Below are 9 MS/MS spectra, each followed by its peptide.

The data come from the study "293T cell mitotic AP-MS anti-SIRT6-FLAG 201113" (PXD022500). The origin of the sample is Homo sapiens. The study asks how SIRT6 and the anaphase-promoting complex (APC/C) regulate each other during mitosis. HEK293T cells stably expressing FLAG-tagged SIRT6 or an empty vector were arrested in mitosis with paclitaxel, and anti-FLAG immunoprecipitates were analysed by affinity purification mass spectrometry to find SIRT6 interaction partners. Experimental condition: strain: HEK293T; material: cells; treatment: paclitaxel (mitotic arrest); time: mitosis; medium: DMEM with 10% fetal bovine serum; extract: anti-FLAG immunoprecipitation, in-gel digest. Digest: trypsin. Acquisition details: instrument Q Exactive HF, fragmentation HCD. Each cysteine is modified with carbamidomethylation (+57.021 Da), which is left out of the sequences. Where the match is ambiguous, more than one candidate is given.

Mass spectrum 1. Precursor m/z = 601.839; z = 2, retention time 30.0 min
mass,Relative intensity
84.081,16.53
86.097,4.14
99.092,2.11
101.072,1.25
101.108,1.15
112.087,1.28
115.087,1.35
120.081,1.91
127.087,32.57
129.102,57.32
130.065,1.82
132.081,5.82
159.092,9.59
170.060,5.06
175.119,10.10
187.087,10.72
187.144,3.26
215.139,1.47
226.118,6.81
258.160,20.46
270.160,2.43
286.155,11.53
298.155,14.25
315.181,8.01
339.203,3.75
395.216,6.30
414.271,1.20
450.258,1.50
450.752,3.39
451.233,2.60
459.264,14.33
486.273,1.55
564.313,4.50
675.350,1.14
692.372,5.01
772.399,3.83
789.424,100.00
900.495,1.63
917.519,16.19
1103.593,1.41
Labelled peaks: {"y1 +R": 175.119, "y3 +FE": 451.233, "y4 +L": 564.313, "y5 +Q": 692.372, "y6 +P": 789.424, "y6^2": 395.216, "y7 +K": 917.519, "y7^2": 459.264, "y8 +W": 1103.593, "b2 +VW": 286.155, "b7^2": 450.258, "y5-NH3": 675.350, "y6-NH3": 772.399, "y7-NH3": 900.495, "y7-NH3^2": 450.752, "a2": 258.160, "internal PQ": 226.118, "internal WK": 315.181, "internal PQL": 339.203, "internal PQLF": 486.273, "imm. K-NH3": 84.081, "imm. L/I": 86.097, "imm. Q": 101.072, "imm. K": 101.108, "imm. R-NH3": 112.087, "imm. F": 120.081, "imm. W": 159.092}
Peptide call: VWKPQLFER, probability 99%
PTMs: none; From protein: Large ribosomal subunit protein bL28m (MRPL28, Q13084); Protein positions: 104-112; Order taken from the database: none

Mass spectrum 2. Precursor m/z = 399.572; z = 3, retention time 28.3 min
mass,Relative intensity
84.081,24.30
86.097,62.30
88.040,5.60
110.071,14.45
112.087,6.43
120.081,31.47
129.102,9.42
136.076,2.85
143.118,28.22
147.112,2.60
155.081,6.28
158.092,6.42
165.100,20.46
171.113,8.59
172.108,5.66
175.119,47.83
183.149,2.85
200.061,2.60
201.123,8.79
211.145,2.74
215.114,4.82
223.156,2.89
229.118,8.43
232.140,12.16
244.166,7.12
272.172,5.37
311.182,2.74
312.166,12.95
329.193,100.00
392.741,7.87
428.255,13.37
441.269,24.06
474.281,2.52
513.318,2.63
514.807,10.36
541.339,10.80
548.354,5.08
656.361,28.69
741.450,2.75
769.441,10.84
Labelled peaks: {"y1 +R": 175.119, "y2 +G": 232.140, "y3 +P": 329.193, "y3^2": 165.100, "b4": 428.255, "b5 +L": 541.339, "b6 +D": 656.361, "b7 +L": 769.441, "y1-NH3": 158.092, "y2-NH3": 215.114, "y3-H2O": 311.182, "y3-NH3": 312.166, "b9-H2O^2": 474.281, "a7": 741.450, "internal AV-CO": 143.118, "internal PG": 155.081, "internal AV": 171.113, "internal VE-CO": 201.123, "internal VE": 229.118, "internal LDLV": 441.269, "imm. K-NH3": 84.081, "imm. L/I": 86.097, "imm. D": 88.040, "imm. R-NH3": 112.087}
Peptide call: KAVELDLVPGR, probability 99%
PTMs: none; From protein: Transcription initiation factor IIB (GTF2B, Q00403); Protein positions: 238-248; Order taken from the database: K1-E4

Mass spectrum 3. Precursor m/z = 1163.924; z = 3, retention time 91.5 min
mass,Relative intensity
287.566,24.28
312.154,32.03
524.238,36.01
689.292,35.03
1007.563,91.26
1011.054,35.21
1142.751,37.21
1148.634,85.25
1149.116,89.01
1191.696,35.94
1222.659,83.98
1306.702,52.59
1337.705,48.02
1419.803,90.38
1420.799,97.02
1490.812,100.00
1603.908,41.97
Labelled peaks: {"y8": 1007.563, "y10 +AI": 1191.696, "y11 +D": 1306.702, "y12 +I": 1419.803, "y13 +A": 1490.812, "y14 +L": 1603.908, "y20^2": 1148.634, "b6": 689.292, "b3-H2O": 312.154, "y12 iso1": 1420.799}
Peptide call: DTLTEEETQFYISETVLAIDAIHQLGFIHR, probability 90%
PTMs: none; From protein: Serine/threonine-protein kinase 38-like (STK38L, Q9Y2H1); Protein positions: 183-212; Order taken from the database: D1-E6, E7-F10, Y11-V16, A21-I22, H23-R30

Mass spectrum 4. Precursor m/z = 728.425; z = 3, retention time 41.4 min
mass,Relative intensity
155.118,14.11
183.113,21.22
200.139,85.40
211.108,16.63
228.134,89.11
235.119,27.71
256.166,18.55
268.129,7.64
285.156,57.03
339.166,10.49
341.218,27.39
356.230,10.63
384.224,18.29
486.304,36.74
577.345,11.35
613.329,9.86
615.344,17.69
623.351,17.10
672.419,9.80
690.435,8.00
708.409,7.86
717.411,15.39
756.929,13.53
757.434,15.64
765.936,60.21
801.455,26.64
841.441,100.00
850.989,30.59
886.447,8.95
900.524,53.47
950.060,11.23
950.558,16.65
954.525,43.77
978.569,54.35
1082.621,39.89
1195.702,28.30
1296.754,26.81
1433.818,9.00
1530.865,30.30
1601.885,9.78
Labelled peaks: {"y4": 486.304, "y5 +E": 615.344, "y7 +PE": 841.441, "y8 +L": 954.525, "y9 +K": 1082.621, "y10 +L": 1195.702, "y11 +T": 1296.754, "y12 +H": 1433.818, "y12^2": 717.411, "y13 +P": 1530.865, "y13^2": 765.936, "y14^2 +A": 801.455, "y15^2 +V": 850.989, "y16^2 +V": 900.524, "y17^2 +V": 950.060, "y18^2 +G": 978.569, "b2 +NL": 228.134, "b3 +G": 285.156, "b4 +V": 384.224, "y12-H2O^2": 708.409, "y13-H2O^2": 756.929, "b2-NH3": 211.108, "b3-NH3": 268.129, "a2": 200.139, "a4": 356.230, "internal PH": 235.119, "internal GVV": 256.166, "internal PHTLK": 577.345, "internal PHTLKL": 690.435, "y13-H2O^2 iso1": 757.434, "y17^2 iso1": 950.558}
Peptide call: NLGVVVAPHTLKLPEEPITR, probability 99%
PTMs: none; From protein: Large ribosomal subunit protein bL9m (MRPL9, Q9BYD2); Protein positions: 196-215; Order taken from the database: N1-L2, P14-E15, P17-R20

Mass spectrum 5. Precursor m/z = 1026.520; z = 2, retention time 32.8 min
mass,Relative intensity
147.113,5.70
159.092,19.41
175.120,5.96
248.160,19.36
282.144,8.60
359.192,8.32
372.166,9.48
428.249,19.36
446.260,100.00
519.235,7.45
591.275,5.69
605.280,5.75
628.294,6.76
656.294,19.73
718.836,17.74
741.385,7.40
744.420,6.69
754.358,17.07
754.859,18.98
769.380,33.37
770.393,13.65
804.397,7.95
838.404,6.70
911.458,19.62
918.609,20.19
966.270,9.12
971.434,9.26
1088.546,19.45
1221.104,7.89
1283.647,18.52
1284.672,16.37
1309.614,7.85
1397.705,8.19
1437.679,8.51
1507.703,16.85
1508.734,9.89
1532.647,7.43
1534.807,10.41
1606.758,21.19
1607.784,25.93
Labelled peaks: {"y1 +K": 147.113, "y2 +T": 248.160, "y4 +PT": 446.260, "y7 +QAV": 744.420, "y12": 1283.647, "b3 +GQW": 372.166, "b4 +F": 519.235, "b5 +H": 656.294, "b6 +I": 769.380, "b8 +SD": 971.434, "b10^2 +TH": 605.280, "b12^2 +VQ": 718.836, "b13 +A": 1507.703, "b13^2": 754.358, "b14 +V": 1606.758, "y4-H2O": 428.249, "b7-H2O": 838.404, "a5": 628.294, "a6": 741.385, "imm. W": 159.092, "b13^2 iso1": 754.859}
Peptide call: GQWFHISDTHVQAVPTTK, probability 99%
PTMs: none; From protein: Ubiquitin carboxyl-terminal hydrolase 16 (USP16, Q9Y5T5); Protein positions: 791-808; Order taken from the database: G1-W3, S7-D8, T9-H10, P15-T16

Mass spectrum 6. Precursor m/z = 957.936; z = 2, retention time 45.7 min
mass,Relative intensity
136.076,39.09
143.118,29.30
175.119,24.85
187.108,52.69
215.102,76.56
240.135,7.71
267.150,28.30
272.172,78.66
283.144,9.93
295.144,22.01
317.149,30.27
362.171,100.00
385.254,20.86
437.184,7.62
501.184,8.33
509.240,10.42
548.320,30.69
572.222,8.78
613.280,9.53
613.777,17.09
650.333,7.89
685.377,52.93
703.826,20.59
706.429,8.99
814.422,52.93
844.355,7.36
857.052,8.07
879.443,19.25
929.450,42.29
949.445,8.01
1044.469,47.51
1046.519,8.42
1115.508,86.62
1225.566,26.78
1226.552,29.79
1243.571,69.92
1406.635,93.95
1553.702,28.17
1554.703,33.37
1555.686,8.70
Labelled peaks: {"y1 +R": 175.119, "y2 +P": 272.172, "y3 +I": 385.254, "y4 +Y": 548.320, "y5 +H": 685.377, "y6 +E": 814.422, "y7 +D": 929.450, "y8 +D": 1044.469, "y9 +A": 1115.508, "y10 +Q": 1243.571, "y11 +Y": 1406.635, "y11^2": 703.826, "y12 +F": 1553.702, "b2 +DV": 215.102, "b3 +F": 362.171, "b4 +F": 509.240, "y10-H2O": 1225.566, "y10-NH3": 1226.552, "y10-H2O^2": 613.280, "y10-NH3^2": 613.777, "a2": 187.108, "internal FF-CO": 267.150, "internal FF": 295.144, "imm. Y": 136.076, "y12 iso1": 1554.703}
Peptide call: DVFFYQADDEHYIPR, probability 99%
PTMs: none; Order taken from the database: D1-V2

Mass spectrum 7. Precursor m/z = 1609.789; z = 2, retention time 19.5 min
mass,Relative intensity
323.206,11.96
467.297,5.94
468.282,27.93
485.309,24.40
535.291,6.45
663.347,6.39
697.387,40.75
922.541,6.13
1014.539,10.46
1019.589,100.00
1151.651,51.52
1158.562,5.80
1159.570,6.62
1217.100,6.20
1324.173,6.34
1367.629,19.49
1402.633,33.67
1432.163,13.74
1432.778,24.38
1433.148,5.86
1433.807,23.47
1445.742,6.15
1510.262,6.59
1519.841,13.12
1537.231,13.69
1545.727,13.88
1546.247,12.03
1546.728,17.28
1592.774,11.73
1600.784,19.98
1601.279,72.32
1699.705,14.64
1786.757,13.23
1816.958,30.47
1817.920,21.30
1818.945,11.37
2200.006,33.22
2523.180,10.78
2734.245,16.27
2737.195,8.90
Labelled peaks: {"y4": 485.309, "y6 +PD": 697.387, "y8 +PK": 922.541, "y9 +P": 1019.589, "y14": 1519.841, "y16 +CH": 1816.958, "y20^2": 1159.570, "b10": 1158.562, "b12 +ED": 1402.633, "b14 +CH": 1699.705, "b15 +S": 1786.757, "b19": 2200.006, "b24": 2734.245, "b24^2": 1367.629, "y4-H2O": 467.297, "y4-NH3": 468.282, "prec-H2O^2": 1600.784, "prec-NH3^2": 1601.279, "internal KPP": 323.206, "internal PPKPD": 535.291, "internal PPKPDQ": 663.347}
Peptide call: SLENETLNKEEDCHSPTSKPPKPDQPLK, probability 90%
PTMs: only the fixed ones; From protein: Eukaryotic translation initiation factor 4B (EIF4B, P23588); Protein positions: 445-472; Order taken from the database: S1-N8, K9-E10, E11-D12, C13-H14, P16-K19, P21-K22, P23-D24, Q25-K28

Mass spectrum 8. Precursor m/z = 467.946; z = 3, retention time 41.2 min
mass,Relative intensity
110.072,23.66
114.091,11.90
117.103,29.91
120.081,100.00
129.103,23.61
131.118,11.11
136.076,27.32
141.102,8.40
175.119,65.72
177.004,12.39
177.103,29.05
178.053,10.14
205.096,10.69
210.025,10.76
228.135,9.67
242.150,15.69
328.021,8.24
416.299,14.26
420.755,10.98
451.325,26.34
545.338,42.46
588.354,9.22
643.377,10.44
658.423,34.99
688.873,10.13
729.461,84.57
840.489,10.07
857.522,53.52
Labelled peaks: {"y1 +R": 175.119, "y3 +LK": 416.299, "y4 +E": 545.338, "y5 +L": 658.423, "y6 +A": 729.461, "y7 +Q": 857.522, "b2 +VQ": 228.135, "y7-NH3": 840.489, "y7-NH3^2": 420.755, "internal GF-CO": 177.103, "internal GF": 205.096, "internal LQ": 242.150, "imm. F": 120.081}
Peptide call: VQGFLQALELKR, probability 99%
PTMs: none; From protein: Dehydrodolichyl diphosphate synthase complex subunit DHDDS (DHDDS, Q86SQ9); Protein positions: 310-321; Order taken from the database: V1-Q2, G3-L5, L10-K11

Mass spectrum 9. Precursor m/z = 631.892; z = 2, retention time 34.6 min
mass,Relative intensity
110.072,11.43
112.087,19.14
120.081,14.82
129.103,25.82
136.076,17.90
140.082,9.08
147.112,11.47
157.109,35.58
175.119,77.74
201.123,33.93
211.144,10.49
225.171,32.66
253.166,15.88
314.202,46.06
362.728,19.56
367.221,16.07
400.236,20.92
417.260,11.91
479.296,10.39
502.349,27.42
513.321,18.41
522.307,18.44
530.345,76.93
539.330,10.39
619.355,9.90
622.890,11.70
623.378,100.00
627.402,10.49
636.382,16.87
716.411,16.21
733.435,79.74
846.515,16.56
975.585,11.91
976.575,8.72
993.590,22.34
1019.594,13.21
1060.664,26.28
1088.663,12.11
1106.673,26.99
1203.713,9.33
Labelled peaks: {"y1 +R": 175.119, "y5": 539.330, "y6 +P": 636.382, "y7 +P": 733.435, "y7^2": 367.221, "y8 +L": 846.515, "y9 +F": 993.590, "y10 +I": 1106.673, "b3 +RIF": 417.260, "b4 +L": 530.345, "b5 +P": 627.402, "b5^2": 314.202, "b6^2 +P": 362.728, "b9 +PPG": 975.585, "b10 +I": 1088.663, "y1-H2O": 157.109, "y5-NH3": 522.307, "y6-NH3": 619.355, "y7-NH3": 716.411, "b2-NH3": 253.166, "b3-NH3": 400.236, "b4-NH3": 513.321, "a4": 502.349, "a10": 1060.664, "prec-H2O^2": 622.890, "prec-NH3^2": 623.378, "internal LP": 211.144, "imm. R-NH3": 112.087, "imm. F": 120.081}
Peptide call: RIFLPPPPGIR, probability 99%
PTMs: none; From protein: Probable ATP-dependent RNA helicase DHX40 (DHX40, Q8IX18); Protein positions: 329-339; Order taken from the database: P7-G9